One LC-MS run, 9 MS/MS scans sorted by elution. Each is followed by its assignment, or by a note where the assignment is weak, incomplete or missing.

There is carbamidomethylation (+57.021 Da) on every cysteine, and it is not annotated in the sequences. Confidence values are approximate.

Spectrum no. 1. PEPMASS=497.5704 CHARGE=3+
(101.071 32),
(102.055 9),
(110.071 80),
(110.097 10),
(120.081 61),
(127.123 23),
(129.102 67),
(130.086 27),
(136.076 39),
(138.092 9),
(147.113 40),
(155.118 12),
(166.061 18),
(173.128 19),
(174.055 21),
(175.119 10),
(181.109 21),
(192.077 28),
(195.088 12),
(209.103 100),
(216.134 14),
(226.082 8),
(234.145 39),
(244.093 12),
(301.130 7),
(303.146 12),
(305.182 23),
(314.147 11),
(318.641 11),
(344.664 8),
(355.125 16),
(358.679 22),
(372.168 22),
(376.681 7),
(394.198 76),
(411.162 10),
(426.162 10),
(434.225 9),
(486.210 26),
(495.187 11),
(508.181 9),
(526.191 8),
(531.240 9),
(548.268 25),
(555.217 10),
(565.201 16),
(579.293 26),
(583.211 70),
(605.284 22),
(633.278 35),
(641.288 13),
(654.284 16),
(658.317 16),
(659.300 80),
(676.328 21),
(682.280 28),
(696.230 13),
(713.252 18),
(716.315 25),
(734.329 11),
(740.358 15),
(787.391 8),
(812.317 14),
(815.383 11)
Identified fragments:
  101.071 Imm-Q
  102.055 Imm-E
  110.071 Imm-H
  120.081 Imm-F
  129.102 y1-H2O
  130.086 y1-NH3
  136.076 Imm-Y
  147.113 y1
  181.109 a2
  209.103 b2
  216.134 y2-H2O
  226.082 internal NE-H2O
  234.145 y2
  244.093 internal NE
  301.130 internal HY
  305.182 y3
  372.168 b3
  434.225 y4
  486.210 b5
  531.240 y5-NH3
  548.268 y5
  605.284 a6
  633.278 b6
  658.317 y6-H2O
  659.300 y6-NH3
  676.328 y6
  716.315 b7
  787.391 a8
  815.383 b8
Possible sequences:
* AHYGGFT(-18.01)VQNEASK, probability 0.75
* anything else, probability 0.25

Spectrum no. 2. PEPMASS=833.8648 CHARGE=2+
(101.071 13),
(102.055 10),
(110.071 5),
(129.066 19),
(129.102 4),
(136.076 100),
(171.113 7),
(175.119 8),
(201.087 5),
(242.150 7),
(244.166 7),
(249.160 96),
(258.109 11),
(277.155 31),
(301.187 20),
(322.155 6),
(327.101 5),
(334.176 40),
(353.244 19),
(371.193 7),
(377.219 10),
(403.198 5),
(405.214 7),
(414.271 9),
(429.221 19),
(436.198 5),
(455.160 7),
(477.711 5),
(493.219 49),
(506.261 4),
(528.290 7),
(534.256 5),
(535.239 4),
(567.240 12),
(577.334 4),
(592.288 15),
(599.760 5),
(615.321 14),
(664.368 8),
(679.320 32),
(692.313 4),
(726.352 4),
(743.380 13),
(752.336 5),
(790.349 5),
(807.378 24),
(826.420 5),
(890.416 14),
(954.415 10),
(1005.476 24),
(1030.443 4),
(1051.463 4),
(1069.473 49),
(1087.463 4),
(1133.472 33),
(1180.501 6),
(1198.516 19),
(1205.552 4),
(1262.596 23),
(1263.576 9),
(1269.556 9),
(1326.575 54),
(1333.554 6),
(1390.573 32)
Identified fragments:
  101.071 Imm-Q
  102.055 Imm-E
  129.066 internal GA
  136.076 Imm-Y
  171.113 internal LG
  175.119 y1
  201.087 internal AE
  242.150 internal LGA
  249.160 a2
  258.109 internal GAE
  277.155 b2
  322.155 y2
  327.101 internal YM(+31.99)
  334.176 b3
  371.193 internal LGAE
  377.219 a4
  405.214 b4
  429.221 y4-CH4SO
  436.198 y3
  455.160 internal YM(+31.99)Q
  493.219 y4
  506.261 a5
  528.290 y5-CH4SO
  534.256 b5
  535.239 y9-CH4SO(2+)
  567.240 y9(2+)
  592.288 y5
  615.321 y6-CH4SO
  679.320 y6
  743.380 y7-CH4SO
  752.336 y13(2+)
  790.349 y7-NH3
  807.378 y7
  1069.473 y9-CH4SO
  1133.472 y9
  1198.516 y10-CH4SO
  1269.556 y11-CH4SO
  1326.575 y12-CH4SO
  1333.554 y11
  1390.573 y12
Possible sequences:
* YLGAEYM(+31.99)QSVGNM(+15.99)R, probability 0.90
Monoisotopic mass: 1665.7127 Da

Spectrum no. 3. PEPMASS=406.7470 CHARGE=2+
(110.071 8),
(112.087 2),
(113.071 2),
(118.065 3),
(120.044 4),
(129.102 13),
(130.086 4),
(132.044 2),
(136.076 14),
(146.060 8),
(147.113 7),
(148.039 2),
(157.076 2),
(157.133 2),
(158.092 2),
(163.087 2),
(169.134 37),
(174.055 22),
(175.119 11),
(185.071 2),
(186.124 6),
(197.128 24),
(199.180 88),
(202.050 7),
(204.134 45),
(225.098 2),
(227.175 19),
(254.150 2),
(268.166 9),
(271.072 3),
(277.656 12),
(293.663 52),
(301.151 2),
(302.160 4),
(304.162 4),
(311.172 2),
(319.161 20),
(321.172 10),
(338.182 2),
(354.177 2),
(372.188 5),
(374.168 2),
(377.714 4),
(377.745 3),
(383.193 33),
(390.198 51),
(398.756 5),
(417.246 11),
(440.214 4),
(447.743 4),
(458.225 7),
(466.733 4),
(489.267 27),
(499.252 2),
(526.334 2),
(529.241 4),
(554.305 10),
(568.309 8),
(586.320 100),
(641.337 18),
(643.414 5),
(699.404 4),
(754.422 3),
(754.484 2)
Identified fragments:
  129.102 y1-H2O
  130.086 y1-NH3
  147.113 y1
  169.134 internal PV-CO
  186.124 y2-H2O
  197.128 internal PV
  199.180 a2
  204.134 y2
  227.175 b2
  268.166 internal PVA
  293.663 y6(2+)
  301.151 y3-H2O
  319.161 y3
  372.188 y4-H2O
  383.193 internal PVAD
  390.198 y4
  440.214 internal PVADG
  489.267 y5
  568.309 y6-H2O
  586.320 y6
  699.404 y7
Possible sequences:
* ILPVADGK, probability 0.99
Monoisotopic mass: 811.4804 Da

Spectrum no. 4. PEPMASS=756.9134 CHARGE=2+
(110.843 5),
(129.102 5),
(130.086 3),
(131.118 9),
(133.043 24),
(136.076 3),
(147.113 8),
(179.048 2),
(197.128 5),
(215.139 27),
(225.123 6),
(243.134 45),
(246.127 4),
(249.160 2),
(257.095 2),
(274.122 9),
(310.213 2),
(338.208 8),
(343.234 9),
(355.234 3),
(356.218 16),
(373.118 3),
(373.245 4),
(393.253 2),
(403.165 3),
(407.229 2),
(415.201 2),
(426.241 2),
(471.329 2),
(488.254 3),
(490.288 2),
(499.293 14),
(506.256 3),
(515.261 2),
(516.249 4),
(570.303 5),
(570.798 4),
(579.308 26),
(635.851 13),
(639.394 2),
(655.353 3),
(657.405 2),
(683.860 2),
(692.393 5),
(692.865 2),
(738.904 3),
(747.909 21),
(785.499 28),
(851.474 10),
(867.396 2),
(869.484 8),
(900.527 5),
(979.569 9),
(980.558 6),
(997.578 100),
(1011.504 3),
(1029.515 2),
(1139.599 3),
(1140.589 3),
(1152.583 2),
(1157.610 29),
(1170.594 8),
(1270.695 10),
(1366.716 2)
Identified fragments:
  129.102 y1-H2O
  130.086 y1-NH3
  133.043 Imm-C(cam)
  147.113 y1
  197.128 internal PV
  215.139 a2
  225.123 b2-H2O
  243.134 b2
  246.127 internal LC-CO
  274.122 internal LC
  338.208 b3-H2O
  343.234 y3
  356.218 b3
  373.118 internal CPD
  393.253 y7(2+)
  471.329 y4
  488.254 a4
  490.288 y9-H2O(2+)
  499.293 y9(2+)
  516.249 b4
  570.303 y10-H2O(2+)
  570.798 y10-NH3(2+)
  579.308 y10(2+)
  635.851 y11(2+)
  655.353 internal PDGTRK
  683.860 b12(2+)
  692.393 y12(2+)
  747.909 p-H2O(2+)
  785.499 y7
  900.527 y8
  979.569 y9-H2O
  980.558 y9-NH3
  997.578 y9
  1139.599 y10-H2O
  1140.589 y10-NH3
  1152.583 b10-H2O
  1157.610 y10
  1170.594 b10
  1270.695 y11
  1366.716 b12
Possible sequences:
* ELLCPDGTRKPVK, probability 0.99
Monoisotopic mass: 1511.8130 Da

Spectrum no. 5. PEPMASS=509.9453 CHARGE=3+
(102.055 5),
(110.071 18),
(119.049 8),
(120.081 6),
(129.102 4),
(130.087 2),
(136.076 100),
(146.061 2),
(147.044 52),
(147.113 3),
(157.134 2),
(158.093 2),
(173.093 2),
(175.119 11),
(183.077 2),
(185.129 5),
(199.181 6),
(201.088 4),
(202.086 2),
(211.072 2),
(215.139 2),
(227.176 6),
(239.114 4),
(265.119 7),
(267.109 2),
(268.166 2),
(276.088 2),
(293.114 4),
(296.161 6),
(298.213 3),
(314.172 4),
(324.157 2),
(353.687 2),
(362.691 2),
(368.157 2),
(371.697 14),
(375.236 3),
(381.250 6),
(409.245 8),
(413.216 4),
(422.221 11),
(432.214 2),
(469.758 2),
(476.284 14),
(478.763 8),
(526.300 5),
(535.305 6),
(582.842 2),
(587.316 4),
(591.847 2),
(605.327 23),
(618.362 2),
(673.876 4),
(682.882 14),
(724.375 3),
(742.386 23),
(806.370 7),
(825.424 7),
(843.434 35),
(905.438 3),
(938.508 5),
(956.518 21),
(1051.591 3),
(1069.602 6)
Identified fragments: -
Possible sequences: no reliable match

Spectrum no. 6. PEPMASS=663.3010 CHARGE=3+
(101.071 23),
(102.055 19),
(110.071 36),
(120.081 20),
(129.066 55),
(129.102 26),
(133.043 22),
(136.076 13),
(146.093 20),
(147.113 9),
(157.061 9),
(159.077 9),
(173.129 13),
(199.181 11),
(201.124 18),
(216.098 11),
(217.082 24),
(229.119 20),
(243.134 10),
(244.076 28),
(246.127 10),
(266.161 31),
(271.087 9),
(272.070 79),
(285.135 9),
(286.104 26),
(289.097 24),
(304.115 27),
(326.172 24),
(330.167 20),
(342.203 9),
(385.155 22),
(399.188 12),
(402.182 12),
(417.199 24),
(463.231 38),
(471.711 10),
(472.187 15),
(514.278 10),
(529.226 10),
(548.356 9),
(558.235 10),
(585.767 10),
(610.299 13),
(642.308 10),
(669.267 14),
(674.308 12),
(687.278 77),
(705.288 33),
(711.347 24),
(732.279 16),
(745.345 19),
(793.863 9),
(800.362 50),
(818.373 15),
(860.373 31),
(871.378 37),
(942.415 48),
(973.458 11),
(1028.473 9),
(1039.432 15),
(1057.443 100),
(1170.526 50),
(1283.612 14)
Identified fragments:
  101.071 a1
  102.055 Imm-E
  110.071 Imm-H
  120.081 Imm-F
  133.043 Imm-C(cam)
  136.076 Imm-Y
  173.129 internal LS-CO
  201.124 internal LS
  217.082 internal SE
  229.119 internal LD
  243.134 internal EL
  271.087 b2-H2O
  272.070 b2-NH3
  286.104 internal SSE-H2O
  289.097 b2
  304.115 internal SSE
  330.167 internal SEL
  342.203 internal LLD
  385.155 b3-NH3
  402.182 b3
  417.199 internal LSSE
  463.231 y3
  471.711 y7(2+)
  472.187 b4-NH3
  529.226 y8(2+)
  558.235 b5-H2O
  585.767 y9(2+)
  610.299 y4
  642.308 y10(2+)
  687.278 b6-H2O
  705.288 b6
  711.347 y5
  793.863 y13(2+)
  800.362 b7-H2O
  818.373 b7
  871.378 y6
  942.415 y7
  1028.473 b9-H2O
  1039.432 y8-H2O
  1057.443 y8
  1170.526 y9
  1283.612 y10
Possible sequences:
* QCLSSELLDACTFH(+15.99)KY, probability 0.45
* anything else, probability 0.55

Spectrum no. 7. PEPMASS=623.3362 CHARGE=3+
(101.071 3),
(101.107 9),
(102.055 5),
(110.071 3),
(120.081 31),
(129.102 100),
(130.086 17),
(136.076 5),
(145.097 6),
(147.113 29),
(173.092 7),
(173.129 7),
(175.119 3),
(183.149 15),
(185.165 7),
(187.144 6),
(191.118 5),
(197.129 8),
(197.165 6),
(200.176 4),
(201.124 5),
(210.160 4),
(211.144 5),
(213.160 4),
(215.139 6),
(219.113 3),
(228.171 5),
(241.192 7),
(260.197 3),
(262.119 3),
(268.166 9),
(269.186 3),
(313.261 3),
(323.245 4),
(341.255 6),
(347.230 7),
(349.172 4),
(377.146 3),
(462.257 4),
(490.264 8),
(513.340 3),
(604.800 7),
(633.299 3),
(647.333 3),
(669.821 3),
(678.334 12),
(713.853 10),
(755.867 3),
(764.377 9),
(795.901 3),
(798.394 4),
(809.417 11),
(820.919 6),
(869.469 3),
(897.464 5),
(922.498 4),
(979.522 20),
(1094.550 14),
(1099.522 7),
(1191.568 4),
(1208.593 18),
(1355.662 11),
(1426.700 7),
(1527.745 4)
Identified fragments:
  101.107 a1
  110.071 Imm-H
  120.081 Imm-F
  129.102 y1-H2O
  130.086 y1-NH3
  145.097 internal TA-CO
  147.113 y1
  173.092 internal TA
  173.129 internal SL-CO
  185.165 internal VI-CO
  187.144 internal IT-CO
  191.118 internal AF-CO
  197.129 internal IT-H2O
  200.176 a2
  201.124 internal SL
  210.160 b2-H2O
  211.144 b2-NH3
  213.160 internal VI
  215.139 internal IT
  219.113 internal AF
  228.171 b2
  260.197 y2
  262.119 internal FN
  313.261 a3
  323.245 b3-H2O
  341.255 b3
  347.230 y3
  377.146 internal FND
  462.257 y4
  490.264 y9(2+)
  513.340 b5
  604.800 y11(2+)
  647.333 b12(2+)
  669.821 y12-NH3(2+)
  678.334 y12(2+)
  713.853 y13(2+)
  755.867 y14-NH3(2+)
  764.377 y14(2+)
  795.901 b15-H2O(2+)
  809.417 y7
  820.919 y15(2+)
  922.498 y8
  979.522 y9
  1094.550 y10
  1191.568 y11-NH3
  1208.593 y11
  1355.662 y12
  1426.700 y13
  1527.745 y14
Possible sequences:
* KVITAFNDGLN(-17.03)HLDSLK, probability 0.70
* anything else, probability 0.30

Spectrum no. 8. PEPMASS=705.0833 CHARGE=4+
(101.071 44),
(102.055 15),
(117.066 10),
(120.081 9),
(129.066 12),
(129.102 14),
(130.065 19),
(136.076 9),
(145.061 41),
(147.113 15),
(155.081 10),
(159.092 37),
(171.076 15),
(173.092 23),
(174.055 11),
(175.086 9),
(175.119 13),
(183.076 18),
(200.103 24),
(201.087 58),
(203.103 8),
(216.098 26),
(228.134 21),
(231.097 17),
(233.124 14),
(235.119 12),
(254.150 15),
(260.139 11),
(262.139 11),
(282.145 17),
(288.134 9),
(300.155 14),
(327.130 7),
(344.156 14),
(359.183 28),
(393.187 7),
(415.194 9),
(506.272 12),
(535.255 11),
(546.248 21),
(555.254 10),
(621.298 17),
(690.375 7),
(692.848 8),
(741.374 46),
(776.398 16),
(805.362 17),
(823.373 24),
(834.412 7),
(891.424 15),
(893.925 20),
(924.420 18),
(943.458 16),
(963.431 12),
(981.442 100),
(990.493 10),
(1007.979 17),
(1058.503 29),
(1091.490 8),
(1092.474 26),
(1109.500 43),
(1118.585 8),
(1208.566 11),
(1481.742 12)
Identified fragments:
  101.071 Imm-Q
  102.055 Imm-E
  117.066 a2
  129.102 y1-H2O
  145.061 b2
  147.113 y1
  159.092 Imm-W
  216.098 b3
  262.139 y2
  327.130 b4-NH3
  344.156 b4
  415.194 b5
  535.255 y4
  692.848 y12(2+)
  741.374 y13(2+)
  776.398 y7
  891.424 y8
  893.925 y15(2+)
  943.458 y16(2+)
  990.493 y9
  1007.979 y17(2+)
  1058.503 y18(2+)
  1118.585 y10
  1481.742 y13
Possible sequences:
* SGAQATWTEVSW(+31.99)PHEKVDGALCLDK, probability 0.65
* anything else, probability 0.35

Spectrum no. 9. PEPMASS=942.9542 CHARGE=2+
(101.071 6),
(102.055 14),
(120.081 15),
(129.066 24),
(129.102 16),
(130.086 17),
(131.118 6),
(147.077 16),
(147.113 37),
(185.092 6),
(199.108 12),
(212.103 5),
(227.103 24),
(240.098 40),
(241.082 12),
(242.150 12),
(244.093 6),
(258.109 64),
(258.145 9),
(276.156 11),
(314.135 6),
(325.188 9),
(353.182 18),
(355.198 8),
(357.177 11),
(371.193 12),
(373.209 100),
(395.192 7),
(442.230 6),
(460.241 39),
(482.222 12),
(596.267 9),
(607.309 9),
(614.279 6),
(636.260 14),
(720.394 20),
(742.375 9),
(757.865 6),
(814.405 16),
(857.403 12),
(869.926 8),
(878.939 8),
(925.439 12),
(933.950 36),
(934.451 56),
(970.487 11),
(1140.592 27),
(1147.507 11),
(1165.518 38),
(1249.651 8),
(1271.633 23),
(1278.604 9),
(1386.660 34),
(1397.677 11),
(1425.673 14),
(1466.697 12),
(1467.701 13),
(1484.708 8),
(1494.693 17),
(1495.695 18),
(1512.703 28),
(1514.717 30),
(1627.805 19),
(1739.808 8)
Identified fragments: -
Possible sequences: no peptide assigned

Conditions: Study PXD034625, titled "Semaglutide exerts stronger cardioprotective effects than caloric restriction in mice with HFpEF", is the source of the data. Taxon: Mus musculus. Sample conditions: material: blood plasma. Enzyme used for proteolysis: trypsin. The technique used to fragment the peptides was HCD.